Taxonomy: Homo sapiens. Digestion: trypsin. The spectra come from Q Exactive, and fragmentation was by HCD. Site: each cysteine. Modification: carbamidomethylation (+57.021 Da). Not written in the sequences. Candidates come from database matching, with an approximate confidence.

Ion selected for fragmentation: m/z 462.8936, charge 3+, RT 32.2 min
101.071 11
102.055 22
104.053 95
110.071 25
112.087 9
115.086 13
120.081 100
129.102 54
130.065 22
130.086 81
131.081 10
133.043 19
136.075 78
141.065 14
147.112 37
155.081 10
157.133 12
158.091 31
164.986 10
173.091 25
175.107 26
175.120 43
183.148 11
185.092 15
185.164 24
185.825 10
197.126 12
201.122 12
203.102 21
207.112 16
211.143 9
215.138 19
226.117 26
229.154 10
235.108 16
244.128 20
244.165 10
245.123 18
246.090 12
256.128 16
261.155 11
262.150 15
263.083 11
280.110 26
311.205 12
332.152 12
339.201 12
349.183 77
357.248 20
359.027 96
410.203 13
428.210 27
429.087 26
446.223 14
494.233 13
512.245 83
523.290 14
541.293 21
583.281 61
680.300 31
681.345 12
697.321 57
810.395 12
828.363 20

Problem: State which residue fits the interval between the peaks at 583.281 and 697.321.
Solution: Here the gap is 114.040, a match for asparagine (N) with its residue mass of 114.043.

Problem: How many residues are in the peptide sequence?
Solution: Number of residues: 13.

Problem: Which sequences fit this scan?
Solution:
- TTAATLMNAYSSR: 99%

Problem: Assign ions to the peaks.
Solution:
* 175.12 = y1+
* 262.15 = y2+
* 349.18 = y3+
* 512.25 = y4+
* 583.28 = y5+
* 697.32 = y6+
* 828.36 = y7+
* 203.10 = b2+
* 446.22 = b5+
* 158.09 = y1-NH3+
* 245.12 = y2-NH3+
* 332.15 = y3-NH3+
* 494.23 = y4-H2O+
* 680.30 = y6-NH3+
* 185.09 = b2-H2O+
* 256.13 = b3-H2O+
* 428.21 = b5-H2O+
* 541.29 = b6-H2O+
* 175.11 = a2+
* 155.08 = int TA-H2O
* 173.09 = int TA
* 197.13 = int TL-H2O
* 207.11 = int AY-CO
* 215.14 = int TL
* 226.12 = int TAA-H2O
* 235.11 = int AY
* 244.13 = int TAA
* 246.09 = int MN
* 104.05 = Imm-M
* 112.09 = Imm-R-NH3
* 136.08 = Imm-Y

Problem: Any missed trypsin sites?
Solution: Count: 0.

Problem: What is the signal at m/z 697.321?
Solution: The peak at m/z 697.321 comes from y6+, that is, the last 6 residues (NAYSSR), charge 1+.

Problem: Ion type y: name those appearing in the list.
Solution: y1, y2, y3, y4, y5, y6 and y7.